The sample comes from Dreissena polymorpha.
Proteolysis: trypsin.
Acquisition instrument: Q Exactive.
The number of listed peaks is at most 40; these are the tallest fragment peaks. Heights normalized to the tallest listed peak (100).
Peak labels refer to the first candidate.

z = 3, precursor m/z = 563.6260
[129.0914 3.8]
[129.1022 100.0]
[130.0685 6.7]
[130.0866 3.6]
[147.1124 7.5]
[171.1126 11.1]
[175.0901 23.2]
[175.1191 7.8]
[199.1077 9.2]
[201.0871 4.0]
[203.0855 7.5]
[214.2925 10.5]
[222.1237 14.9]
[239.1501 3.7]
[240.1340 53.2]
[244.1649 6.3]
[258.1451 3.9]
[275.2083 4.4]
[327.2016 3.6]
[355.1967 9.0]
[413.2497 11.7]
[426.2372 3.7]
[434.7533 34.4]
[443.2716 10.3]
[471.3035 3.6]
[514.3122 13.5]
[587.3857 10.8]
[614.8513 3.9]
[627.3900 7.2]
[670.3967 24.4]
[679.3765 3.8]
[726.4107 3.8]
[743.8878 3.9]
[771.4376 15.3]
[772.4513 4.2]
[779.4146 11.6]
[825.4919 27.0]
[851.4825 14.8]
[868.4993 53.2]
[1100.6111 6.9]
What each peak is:
- y1 +K, 147.11
- y2 +K, 275.21
- y5 +ALQ, 587.39
- y9, 1100.61
- y10^2 +K, 614.85
- y11^2 +E, 679.38
- y12^2 +E, 743.89
- y13^2 +A, 779.41
- b2 +MA, 203.09
- y1-H2O, 129.10
- y1-NH3, 130.09
- a2, 175.09
First choice: MAEEKEQQQALQKK [99%]
Modified residues: none
Formula: C70H121N21O25S
Mass error: -0.1 ppm
Matched intensity: 33%
Cleavages seen: 8 of 13
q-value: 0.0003
Taxon: Dreissena polymorpha
Precursor neutral mass: 1687.856 Da
Residues whose order the peaks leave open: E6-Q9, A10-Q12